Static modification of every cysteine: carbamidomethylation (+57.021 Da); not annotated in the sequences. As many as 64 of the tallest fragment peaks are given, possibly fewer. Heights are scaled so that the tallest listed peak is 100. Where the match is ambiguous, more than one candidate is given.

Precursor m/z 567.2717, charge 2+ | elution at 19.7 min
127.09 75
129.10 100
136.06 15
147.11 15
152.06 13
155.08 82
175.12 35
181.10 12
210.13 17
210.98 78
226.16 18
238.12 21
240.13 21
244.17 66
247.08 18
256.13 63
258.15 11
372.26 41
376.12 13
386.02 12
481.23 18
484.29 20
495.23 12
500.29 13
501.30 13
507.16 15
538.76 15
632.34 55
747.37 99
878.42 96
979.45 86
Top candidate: GPTMDMEKPK (secure, 99%)
PTMs: none; Chemical formula: C47H80N12O16S2; Calculated mass: 1132.5257 Da; Error: +2.8 ppm; Matched intensity: 80%; Bond coverage: 9 of 9; Taxon: Brucella abortus; Residues the ladder does not order: none
Fragment annotation:
- 127.09: a2+
- 129.10: y1-H2O+
- 147.11: y1+
- 155.08: b2+
- 226.16: y2-H2O+
- 238.12: b3-H2O+
- 240.13: int. EK-H2O
- 244.17: y2+
- 247.08: int. MD
- 256.13: b3+
- 258.15: int. EK
- 372.26: y3+
- 376.12: int. DME
- 481.23: y8-H2O++
- 501.30: y4+
- 507.16: int. MDME
- 538.76: y9++
- 632.34: y5+
- 747.37: y6+
- 878.42: y7+
- 979.45: y8+

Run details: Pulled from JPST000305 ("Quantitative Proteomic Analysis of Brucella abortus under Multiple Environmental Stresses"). Source organism: Brucella abortus. Experimental condition: strain: 104-M; material: cells. Cleavage enzyme: trypsin. Instrument of acquisition: Q Exactive.